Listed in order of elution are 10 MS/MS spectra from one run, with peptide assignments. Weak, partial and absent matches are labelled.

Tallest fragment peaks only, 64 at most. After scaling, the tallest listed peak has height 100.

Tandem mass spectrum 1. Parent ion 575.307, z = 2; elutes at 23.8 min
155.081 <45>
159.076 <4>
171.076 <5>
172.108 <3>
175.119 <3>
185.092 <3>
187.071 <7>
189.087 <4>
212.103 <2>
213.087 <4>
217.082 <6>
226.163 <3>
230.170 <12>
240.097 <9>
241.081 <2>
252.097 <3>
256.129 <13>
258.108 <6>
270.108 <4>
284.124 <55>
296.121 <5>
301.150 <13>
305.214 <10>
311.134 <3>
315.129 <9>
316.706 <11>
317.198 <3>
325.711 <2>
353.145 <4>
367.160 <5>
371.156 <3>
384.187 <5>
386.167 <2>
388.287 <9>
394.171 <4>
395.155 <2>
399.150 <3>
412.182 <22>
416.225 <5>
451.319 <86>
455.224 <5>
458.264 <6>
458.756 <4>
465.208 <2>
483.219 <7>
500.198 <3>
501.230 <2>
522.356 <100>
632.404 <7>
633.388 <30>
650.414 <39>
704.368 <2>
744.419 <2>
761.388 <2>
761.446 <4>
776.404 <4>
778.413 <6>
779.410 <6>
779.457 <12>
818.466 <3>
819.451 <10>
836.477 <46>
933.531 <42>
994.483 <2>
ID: TDPGEQAK(tmtpro)
Reliability: firm, 99%
Mods: a TMTpro tag on K8
Chemical formula: C42[13C]7H81N11[15N]2O18
Calculated mass: 1148.5998 Da
Precursor neutral mass: 1148.599 Da
Matched peaks: 451.319 y1, 522.356 y2, 650.414 y3, 779.457 y4, 836.477 y5, 933.531 y6, 217.082 b2, 371.156 b4, 500.198 b5, 632.404 y3-H2O, 633.388 y3-NH3, 761.446 y4-H2O, 818.466 y5-H2O, 819.451 y5-NH3, 458.264 y6-H2O²⁺, 458.756 y6-NH3²⁺, 296.121 b3-H2O, 353.145 b4-H2O, 189.087 a2, 155.081 internal PG, 159.076 internal GE-CO, 185.092 internal DP-CO, 187.071 internal GE, 213.087 internal DP, 240.097 internal EQ-H2O, 258.108 internal EQ, 270.108 internal DPG, 284.124 internal PGE, 315.129 internal GEQ, 386.167 internal GEQA, 399.150 internal DPGE, 412.182 internal PGEQ, 483.219 internal PGEQA, 305.214 whole tag

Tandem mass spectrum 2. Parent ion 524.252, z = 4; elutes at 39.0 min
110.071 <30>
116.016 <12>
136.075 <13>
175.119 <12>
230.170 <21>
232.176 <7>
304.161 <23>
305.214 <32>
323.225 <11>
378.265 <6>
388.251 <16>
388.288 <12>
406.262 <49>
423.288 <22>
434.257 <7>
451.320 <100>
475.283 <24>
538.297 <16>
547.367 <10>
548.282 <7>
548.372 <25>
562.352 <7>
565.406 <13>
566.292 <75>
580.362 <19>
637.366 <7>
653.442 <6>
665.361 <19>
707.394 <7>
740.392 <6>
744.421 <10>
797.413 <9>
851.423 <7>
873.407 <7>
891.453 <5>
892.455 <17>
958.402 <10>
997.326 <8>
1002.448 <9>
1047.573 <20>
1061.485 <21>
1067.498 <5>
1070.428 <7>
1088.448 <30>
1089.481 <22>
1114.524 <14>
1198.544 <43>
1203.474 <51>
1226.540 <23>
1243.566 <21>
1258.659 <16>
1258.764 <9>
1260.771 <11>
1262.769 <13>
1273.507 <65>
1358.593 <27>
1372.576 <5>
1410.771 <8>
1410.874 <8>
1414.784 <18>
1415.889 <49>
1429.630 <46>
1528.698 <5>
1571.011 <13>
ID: (tmtpro)-TC(cam)VADESHAGC(cam)EK(tmtpro) with a sodium ion in place of a proton (+21.982 Da) (unlocalised)
Reliability: good, 90%
Precursor neutral mass: 2092.979 Da
Matched peaks: 451.320 y1, 580.362 y2, 740.392 y3, 797.413 y4, 1243.566 y8, 1358.593 y9, 1429.630 y10, 1528.698 y11, 406.262 b1, 566.292 b2, 665.361 b3, 851.423 b5, 1002.448 b6, 1089.481 b7, 1226.540 b8, 562.352 y2-H2O, 548.282 b2-H2O, 378.265 a1, 538.297 a2, 637.366 a3, 1061.485 a7, 1198.544 a8, 110.071 H immonium, 305.214 whole tag

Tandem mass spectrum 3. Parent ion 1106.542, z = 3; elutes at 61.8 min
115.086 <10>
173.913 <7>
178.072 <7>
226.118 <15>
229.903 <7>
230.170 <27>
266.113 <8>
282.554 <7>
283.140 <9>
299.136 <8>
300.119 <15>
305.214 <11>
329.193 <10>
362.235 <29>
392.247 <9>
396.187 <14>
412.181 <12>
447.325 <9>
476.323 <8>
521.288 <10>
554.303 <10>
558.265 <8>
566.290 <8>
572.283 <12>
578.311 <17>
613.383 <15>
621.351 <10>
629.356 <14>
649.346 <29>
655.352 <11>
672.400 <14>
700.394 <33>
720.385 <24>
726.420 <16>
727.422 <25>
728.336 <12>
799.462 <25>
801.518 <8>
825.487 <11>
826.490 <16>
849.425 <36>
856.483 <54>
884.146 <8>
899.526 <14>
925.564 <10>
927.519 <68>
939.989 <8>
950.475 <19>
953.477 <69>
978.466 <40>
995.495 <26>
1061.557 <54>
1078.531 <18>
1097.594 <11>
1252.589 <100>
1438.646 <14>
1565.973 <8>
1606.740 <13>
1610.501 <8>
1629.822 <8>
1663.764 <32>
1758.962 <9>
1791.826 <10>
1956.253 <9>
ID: (tmtpro)-GPP(ox)GAVGAP(ox)GPQGFQGPAGEP(ox)GEP(ox)GQTGPAGPR
Reliability: fair, 70%
Precursor neutral mass: 3316.604 Da
Matched peaks: 329.193 y3, 554.303 y6, 655.352 y7, 953.477 y10, 1252.589 y13, 1438.646 y15, 1606.740 y17, 1663.764 y18, 1791.826 y19, 362.235 b1, 629.356 b4, 700.394 b5, 799.462 b6, 856.483 b7, 927.519 b8, 1097.594 b10, 672.400 a5, 899.526 a8, 226.118 internal PQ, 283.140 internal GPQ, 299.136 internal P(ox)GQ, 300.119 internal GEP(ox), 396.187 internal P(ox)GPQ, 558.265 internal PQGFQ, 305.214 whole tag

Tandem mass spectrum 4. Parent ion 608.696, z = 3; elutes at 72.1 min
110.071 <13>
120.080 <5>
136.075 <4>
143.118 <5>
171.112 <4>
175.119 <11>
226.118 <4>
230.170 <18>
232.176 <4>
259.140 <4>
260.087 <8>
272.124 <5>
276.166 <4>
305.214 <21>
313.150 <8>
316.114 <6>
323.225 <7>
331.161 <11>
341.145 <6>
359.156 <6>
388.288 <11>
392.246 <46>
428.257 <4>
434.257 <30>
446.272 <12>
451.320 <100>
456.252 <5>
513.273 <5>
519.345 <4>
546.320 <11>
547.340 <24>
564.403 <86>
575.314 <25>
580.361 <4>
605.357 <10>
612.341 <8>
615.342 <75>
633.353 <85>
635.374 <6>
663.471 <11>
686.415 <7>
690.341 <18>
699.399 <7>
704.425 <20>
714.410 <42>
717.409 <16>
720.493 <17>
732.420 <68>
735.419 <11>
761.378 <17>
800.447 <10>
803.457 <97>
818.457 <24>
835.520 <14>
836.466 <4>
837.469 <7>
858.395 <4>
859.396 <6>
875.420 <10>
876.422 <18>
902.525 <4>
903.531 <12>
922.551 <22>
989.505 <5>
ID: (tmtpro)-SPGSVAVSN(deam)GVIK(tmtpro)
Reliability: good, 90%
Mods: a TMTpro tag on the N-terminus, deamidation on N9 and a TMTpro tag on K13
Chemical formula: C68[13C]14H140N16[15N]4O25
Calculated mass: 1823.0650 Da
Precursor neutral mass: 1823.066 Da
Matched peaks: 451.320 y1, 564.403 y2, 663.471 y3, 720.493 y4, 835.520 y5, 922.551 y6, 392.246 b1, 546.320 b3, 633.353 b4, 732.420 b5, 803.457 b6, 902.525 b7, 615.342 b4-H2O, 714.410 b5-H2O, 605.357 a4, 704.425 a5, 143.118 internal VA-CO, 171.112 internal VA, 260.087 internal SN(deam)G, 272.124 internal N(deam)GV, 359.156 internal VSN(deam)G, 305.214 whole tag

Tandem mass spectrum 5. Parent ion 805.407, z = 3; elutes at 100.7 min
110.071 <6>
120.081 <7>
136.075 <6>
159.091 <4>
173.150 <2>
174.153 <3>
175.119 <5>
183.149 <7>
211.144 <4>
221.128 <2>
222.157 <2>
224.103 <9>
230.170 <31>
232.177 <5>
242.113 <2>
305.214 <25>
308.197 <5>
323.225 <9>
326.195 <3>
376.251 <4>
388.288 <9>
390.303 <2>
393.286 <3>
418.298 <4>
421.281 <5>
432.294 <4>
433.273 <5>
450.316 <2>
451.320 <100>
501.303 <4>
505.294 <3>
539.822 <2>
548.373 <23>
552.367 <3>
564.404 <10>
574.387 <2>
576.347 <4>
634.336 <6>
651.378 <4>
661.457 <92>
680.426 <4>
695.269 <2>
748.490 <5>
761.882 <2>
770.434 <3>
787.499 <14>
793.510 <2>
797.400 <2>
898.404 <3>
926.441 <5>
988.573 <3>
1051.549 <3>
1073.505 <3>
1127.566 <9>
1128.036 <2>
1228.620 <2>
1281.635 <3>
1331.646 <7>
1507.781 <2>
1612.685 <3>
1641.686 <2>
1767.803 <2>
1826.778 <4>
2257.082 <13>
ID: (tmtpro)-AEEYEFLTPMEEAPK(tmtpro), carrying a sodium ion in place of a proton (+21.982 Da) at an undetermined site
Reliability: good, 90%
Precursor neutral mass: 2413.199 Da
Matched peaks: 451.320 y1, 548.373 y2, 1127.566 y7, 1228.620 y8, 376.251 b1, 505.294 b2, 634.336 b3, 797.400 b4, 926.441 b5, 1073.505 b6, 120.081 F immonium, 136.075 Y immonium, 305.214 whole tag

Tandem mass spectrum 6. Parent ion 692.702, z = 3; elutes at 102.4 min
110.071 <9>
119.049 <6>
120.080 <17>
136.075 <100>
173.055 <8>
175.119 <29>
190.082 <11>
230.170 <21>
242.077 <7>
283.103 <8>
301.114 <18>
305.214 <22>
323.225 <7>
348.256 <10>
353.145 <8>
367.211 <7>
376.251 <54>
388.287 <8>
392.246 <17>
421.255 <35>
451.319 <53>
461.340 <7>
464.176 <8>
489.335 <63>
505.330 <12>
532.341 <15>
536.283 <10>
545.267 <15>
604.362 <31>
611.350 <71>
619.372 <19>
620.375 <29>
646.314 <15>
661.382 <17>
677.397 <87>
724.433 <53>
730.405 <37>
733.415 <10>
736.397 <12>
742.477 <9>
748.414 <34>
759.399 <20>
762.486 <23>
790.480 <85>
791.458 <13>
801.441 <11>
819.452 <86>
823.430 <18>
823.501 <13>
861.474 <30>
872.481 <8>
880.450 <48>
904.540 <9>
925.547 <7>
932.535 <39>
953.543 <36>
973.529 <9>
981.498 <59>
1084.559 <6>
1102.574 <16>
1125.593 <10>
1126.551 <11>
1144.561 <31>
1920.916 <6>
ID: (tmtpro)-ALN(deam)GSALYTGSSLDFVR
Reliability: firm, 99%
Mods: a TMTpro tag on the N-terminus and deamidation on N3
Chemical formula: C86[13C]7H147N21[15N]2O30
Calculated mass: 2075.0860 Da
Precursor neutral mass: 2075.084 Da
Matched peaks: 175.119 y1, 421.255 y3, 536.283 y4, 736.397 y6, 823.430 y7, 880.450 y8, 981.498 y9, 1144.561 y10, 376.251 b1, 489.335 b2, 604.362 b3, 661.382 b4, 748.414 b5, 819.452 b6, 932.535 b7, 1126.551 y10-H2O, 730.405 b5-H2O, 801.441 b6-H2O, 348.256 a1, 461.340 a2, 791.458 a6, 904.540 a7, 173.055 internal N(deam)G, 120.080 F immonium, 136.075 Y immonium, 305.214 whole tag

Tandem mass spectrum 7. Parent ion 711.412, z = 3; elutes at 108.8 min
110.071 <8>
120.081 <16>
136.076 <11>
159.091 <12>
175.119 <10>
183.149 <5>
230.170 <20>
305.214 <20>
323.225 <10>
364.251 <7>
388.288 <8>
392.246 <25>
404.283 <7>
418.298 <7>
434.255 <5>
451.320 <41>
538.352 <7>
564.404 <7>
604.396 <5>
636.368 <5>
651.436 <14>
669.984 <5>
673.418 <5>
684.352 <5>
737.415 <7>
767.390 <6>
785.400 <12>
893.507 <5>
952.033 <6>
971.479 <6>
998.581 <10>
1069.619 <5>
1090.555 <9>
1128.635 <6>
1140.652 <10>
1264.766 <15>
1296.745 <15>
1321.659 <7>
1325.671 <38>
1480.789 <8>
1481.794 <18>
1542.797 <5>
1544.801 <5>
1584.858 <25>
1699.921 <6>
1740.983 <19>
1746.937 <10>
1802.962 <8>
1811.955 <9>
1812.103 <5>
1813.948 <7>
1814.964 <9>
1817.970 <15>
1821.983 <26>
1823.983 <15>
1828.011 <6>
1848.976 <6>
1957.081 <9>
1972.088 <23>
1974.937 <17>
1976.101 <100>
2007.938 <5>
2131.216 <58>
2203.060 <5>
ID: (tmtpro)-SPFTVGVAAPLDLSK(tmtpro) with a sodium ion in place of a proton (+21.982 Da) (unlocalised)
Reliability: good, 90%
Precursor neutral mass: 2131.214 Da
Matched peaks: 451.320 y1, 538.352 y2, 651.436 y3, 998.581 y6, 1069.619 y7, 1140.652 y8, 1296.745 y10, 1740.983 y14, 392.246 b1, 636.368 b3, 737.415 b4, 893.507 b6, 1481.794 b12, 364.251 a1, 120.081 F immonium, 305.214 whole tag

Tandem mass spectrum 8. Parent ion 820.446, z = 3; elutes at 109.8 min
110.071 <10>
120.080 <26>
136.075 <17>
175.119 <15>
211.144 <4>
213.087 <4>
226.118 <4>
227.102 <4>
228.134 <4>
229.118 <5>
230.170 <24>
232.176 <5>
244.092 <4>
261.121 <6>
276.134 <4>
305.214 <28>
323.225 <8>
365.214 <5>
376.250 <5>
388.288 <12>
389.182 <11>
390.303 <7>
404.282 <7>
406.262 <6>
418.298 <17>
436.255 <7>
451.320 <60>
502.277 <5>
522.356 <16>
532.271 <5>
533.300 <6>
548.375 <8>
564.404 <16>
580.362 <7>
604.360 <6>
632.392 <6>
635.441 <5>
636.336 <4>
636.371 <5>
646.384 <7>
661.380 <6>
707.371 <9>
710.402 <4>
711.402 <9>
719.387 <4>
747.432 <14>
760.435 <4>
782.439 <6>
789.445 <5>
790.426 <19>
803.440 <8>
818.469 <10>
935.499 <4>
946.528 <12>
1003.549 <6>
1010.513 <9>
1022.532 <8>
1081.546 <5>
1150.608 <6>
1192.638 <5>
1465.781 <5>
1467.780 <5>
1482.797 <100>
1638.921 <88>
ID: (tmtpro)-NNITAQGFQDIAVAMEK(tmtpro) at M+1
Reliability: firm, 98%
Mods: a TMTpro tag on the N-terminus and a TMTpro tag on K17
Chemical formula: C95[13C]14H178N24[15N]4O33S
Calculated mass: 2457.3183 Da
Precursor neutral mass: 2458.316 Da (M+1 peak)
Matched peaks: 451.320 y1, 580.362 y2, 711.402 y3, 782.439 y4, 533.300 b2, 646.384 b3, 747.432 b4, 818.469 b5, 946.528 b6, 1003.549 b7, 1150.608 b8, 719.387 y10-H2O²⁺, 120.080 F immonium, 305.214 whole tag

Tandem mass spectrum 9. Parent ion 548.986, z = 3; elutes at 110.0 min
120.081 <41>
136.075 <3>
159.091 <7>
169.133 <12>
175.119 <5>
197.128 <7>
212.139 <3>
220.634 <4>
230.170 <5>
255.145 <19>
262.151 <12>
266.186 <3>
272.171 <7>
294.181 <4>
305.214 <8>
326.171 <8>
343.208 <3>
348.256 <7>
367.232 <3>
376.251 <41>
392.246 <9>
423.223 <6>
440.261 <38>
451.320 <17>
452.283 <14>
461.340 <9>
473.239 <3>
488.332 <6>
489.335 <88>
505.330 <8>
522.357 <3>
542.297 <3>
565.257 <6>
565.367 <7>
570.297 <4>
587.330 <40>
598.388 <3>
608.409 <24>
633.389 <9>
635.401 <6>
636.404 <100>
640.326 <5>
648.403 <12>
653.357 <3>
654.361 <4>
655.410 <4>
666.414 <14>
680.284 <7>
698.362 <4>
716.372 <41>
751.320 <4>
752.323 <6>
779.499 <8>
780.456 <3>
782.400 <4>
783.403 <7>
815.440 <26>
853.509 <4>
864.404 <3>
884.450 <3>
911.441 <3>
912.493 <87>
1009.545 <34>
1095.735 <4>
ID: (tmtpro)-ALFPPVEFPAPR
Reliability: firm, 99%
Mods: a TMTpro tag on the N-terminus
Chemical formula: C74[13C]7H122N16[15N]2O18
Calculated mass: 1643.9360 Da
Precursor neutral mass: 1643.936 Da
Matched peaks: 175.119 y1, 272.171 y2, 343.208 y3, 440.261 y4, 220.634 y4²⁺, 587.330 y5, 716.372 y6, 815.440 y7, 912.493 y8, 1009.545 y9, 376.251 b1, 489.335 b2, 636.404 b3, 255.145 y2-NH3, 698.362 y6-H2O, 348.256 a1, 461.340 a2, 608.409 a3, 169.133 internal PV-CO, 197.128 internal PV, 294.181 internal PPV, 326.171 internal PVE, 423.223 internal PPVE, 473.239 internal PVEF, 120.081 F immonium, 305.214 whole tag

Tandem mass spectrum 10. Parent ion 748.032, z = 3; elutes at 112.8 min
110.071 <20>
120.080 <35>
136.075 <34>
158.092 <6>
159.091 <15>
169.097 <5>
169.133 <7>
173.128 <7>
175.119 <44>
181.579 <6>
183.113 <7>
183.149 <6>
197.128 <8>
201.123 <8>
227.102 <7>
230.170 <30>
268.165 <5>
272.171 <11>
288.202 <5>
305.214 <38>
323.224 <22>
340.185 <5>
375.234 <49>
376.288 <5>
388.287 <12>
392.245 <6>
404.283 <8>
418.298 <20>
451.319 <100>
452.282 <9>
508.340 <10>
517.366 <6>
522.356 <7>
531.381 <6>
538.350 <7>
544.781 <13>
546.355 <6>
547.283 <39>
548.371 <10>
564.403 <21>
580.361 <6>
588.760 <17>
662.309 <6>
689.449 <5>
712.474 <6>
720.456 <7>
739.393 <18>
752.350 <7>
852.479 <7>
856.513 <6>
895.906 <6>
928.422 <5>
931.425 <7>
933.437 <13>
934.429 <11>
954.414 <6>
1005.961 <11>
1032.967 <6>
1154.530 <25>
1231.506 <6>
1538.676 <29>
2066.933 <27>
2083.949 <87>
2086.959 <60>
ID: (tmtpro)-FASEIVDTVYEDGDSIR, carrying a sodium ion in place of a proton (+21.982 Da) at an undetermined site
Reliability: good, 90%
Precursor neutral mass: 2241.074 Da
Matched peaks: 175.119 y1, 288.202 y2, 375.234 y3, 547.283 y5, 662.309 y6, 954.414 y8, 1154.530 y10, 752.350 y13²⁺, 895.906 y16²⁺, 452.282 b1, 739.393 b4, 852.479 b5, 158.092 y1-NH3, 120.080 F immonium, 136.075 Y immonium, 305.214 whole tag

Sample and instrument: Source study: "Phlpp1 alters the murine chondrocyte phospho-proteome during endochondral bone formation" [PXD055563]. Taxon: Mus musculus. Conditions of this sample: material: chondrocytes; extract: total protein (unenriched); fraction: 05. Digested with trypsin. Which instrument? Orbitrap Fusion Lumos.